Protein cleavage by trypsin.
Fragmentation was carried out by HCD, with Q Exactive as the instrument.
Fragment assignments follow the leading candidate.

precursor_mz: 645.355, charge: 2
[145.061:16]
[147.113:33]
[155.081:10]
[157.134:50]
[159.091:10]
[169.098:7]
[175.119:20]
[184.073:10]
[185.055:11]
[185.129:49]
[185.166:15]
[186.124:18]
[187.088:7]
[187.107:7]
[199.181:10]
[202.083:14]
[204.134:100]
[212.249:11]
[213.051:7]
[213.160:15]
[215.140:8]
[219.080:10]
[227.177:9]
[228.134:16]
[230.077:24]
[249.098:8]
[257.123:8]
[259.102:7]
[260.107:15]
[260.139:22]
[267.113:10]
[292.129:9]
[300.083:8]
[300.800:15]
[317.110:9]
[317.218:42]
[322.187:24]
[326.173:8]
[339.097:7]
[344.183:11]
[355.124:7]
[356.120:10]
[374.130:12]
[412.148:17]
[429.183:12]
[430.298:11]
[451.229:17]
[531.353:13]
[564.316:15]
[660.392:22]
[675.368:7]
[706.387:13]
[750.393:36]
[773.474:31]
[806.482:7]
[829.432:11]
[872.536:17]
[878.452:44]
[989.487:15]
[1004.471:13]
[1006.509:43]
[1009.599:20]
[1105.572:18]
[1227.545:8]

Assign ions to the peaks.
a2 157.134 | imm W 159.091 | y1 175.119 | b2 185.129 | y2 322.187 | y3 451.229 | y4 564.316 | y5 750.393 | y6 878.452 | y7-NH3 989.487 | y7 1006.509 | y8 1105.572

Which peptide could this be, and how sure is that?
ALVQQWLEFR
How sure: confident
Likely also present: GSNDMQYQHVIETLIGK, 3+, precursor 644.99. Ions: b2 145.061 | y1 147.113 | y2 204.134 | b3 259.102 | y3 317.218 | b4 374.130 | y5 531.353 | y6 660.392 | y7 773.474 | y9 1009.599